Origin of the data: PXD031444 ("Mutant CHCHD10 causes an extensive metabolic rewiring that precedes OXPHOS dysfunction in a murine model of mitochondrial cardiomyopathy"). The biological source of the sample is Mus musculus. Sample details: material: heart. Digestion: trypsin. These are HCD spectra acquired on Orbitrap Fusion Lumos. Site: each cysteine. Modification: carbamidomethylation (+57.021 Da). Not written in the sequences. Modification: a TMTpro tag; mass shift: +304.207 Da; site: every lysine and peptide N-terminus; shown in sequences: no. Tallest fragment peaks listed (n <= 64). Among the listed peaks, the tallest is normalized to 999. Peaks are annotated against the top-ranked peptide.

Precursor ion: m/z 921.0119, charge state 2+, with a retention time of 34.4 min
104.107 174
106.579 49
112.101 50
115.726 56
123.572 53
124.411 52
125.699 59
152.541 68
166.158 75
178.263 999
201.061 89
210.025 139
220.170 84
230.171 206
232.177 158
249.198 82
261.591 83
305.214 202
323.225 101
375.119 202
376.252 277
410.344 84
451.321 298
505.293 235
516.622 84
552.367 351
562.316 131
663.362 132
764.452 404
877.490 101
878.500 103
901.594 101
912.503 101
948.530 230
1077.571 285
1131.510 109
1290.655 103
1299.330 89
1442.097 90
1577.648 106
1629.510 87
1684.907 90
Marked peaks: y1 +K (451.321) | y2 +T (552.367) | y4 +PD (764.452) | b1 +A (376.252) | b2 +E (505.293) | b3 +G (562.316) | b4 +T (663.362) | b6 +TI (877.490) | b7 +A (948.530) | b8 +E (1077.571) | prec-NH3 2+ (912.503) | tag ion (305.214) | b6 iso1 (878.500)
Possible sequences: {"AEGTTIAEPDTK": "confident"}
Mass error: +0.9 ppm | Explained intensity: 43% | Bond coverage: 9 of 11 | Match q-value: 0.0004 | From protein: CapZ-interacting protein (Rcsd1, Q3UZA1) | Position in protein: 357-368 | Taxon: Mus musculus | Order taken from the database: T5-I6, P9-D10